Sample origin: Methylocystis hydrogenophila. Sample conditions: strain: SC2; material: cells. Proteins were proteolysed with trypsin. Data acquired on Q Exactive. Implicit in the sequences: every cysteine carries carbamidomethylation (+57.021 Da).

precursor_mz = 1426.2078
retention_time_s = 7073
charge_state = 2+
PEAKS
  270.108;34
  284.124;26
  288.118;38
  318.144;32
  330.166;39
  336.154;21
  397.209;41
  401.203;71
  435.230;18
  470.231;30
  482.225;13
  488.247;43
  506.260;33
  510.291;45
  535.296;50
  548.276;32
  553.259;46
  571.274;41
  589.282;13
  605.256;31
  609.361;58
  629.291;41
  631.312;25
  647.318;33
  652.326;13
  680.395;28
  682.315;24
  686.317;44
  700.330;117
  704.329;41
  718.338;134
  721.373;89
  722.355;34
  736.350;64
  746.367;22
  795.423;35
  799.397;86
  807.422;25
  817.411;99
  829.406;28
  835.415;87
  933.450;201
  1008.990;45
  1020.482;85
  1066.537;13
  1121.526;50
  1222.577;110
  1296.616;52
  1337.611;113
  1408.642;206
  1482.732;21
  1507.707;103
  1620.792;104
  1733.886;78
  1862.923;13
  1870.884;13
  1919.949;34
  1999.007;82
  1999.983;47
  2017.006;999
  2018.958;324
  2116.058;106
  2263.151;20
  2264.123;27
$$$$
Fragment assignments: y19 2017.006, y13 1408.642, y8 933.450, b7-H2O 718.338, y12 1337.611, y11 1222.577, y20 2116.058, y15 1620.792, y14 1507.707, b8-H2O 817.411, y6 721.373, b8 835.415, y9 1020.482, y19-H2O 1999.007, y16 1733.886, b4 401.203, b7 736.350, int(PGEILV) 609.361, y5 535.296, y10 1121.526, y19-NH3 1999.983, int(PGEIL) 510.291, y19^2+ 1008.990, int(PGEI) 397.209, b6-H2O 571.274, int(SEL) 330.166, b3 288.118, y18 1919.949, b3-H2O 270.108, int(STF-H2O) 318.144, b5-H2O 470.231, int(PGE) 284.124, a8 807.422, int(STF) 336.154, y21 2263.151, y17 1862.923, b6 589.282
Top candidate: ASELSTFVPGEILVADTTSPDWGTVMK
Reliability: very high
Molecular formula: C127H199N29O43S | Precursor mass error: +0.5 ppm | Backbone bonds with an ion: 18 of 26 | Observed mass: 2850.401 Da | Peptide ends: one end was not made by the enzyme | Order not fixed by the main ion series: A1-E3, S5-T6, P20-D21, G23-K27